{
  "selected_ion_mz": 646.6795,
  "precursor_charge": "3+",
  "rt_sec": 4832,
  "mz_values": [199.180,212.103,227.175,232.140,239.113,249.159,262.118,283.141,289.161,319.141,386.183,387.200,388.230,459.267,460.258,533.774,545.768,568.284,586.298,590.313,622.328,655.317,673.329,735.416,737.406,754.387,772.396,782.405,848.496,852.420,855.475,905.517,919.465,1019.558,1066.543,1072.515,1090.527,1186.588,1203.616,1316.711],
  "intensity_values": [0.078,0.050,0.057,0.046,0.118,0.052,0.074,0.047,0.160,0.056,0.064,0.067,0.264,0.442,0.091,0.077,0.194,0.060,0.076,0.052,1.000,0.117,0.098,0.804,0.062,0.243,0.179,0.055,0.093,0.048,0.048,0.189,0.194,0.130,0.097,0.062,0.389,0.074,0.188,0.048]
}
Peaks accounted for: y6 (622.328), y7 (735.416), y5 (459.267), b10 (1090.527), y4 (388.230), b7-H2O (754.387), b10 2+ (545.768), b8 (919.465), y9 (905.517), b11 (1203.616), b7 (772.396), y3 (289.161), y10 (1019.558), b2 (239.113), b6-H2O (655.317), b6 (673.329), y8 (848.496), int LL-CO (199.180), b5 (586.298), b11-NH3 (1186.588), int FN (262.118), b3 (386.183), b10-H2O (1072.515), b5-H2O (568.284), int LL (227.175), int FNG (319.141), b12 (1316.711), y2 (232.140)
Possible sequences:
#1 THFSLSVFNGLLYAVGGR, probability 0.99
Modifications: none; Chemical formula: C90H136N24O24; Precursor error: +0.4 ppm; Matched intensity: 88%; Backbone bonds with an ion: 14 of 17; Protein match: Kelch-like protein 31 (Klhl31, Q8BWA5); Residues: 410-427; Species: Mus musculus; Observed mass: 1937.017 Da; Order not shown by the fragments: T1-H2, S4-L5, G17-R18

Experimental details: The sample comes from Mus musculus. Sample conditions: material: tibialis anterior muscle (pooled); extract: diGly (K-ε-GG) ubiquitin remnant peptide enrichment. Protease used: trypsin. MS2 spectra: HCD, acquired on Orbitrap Fusion Lumos.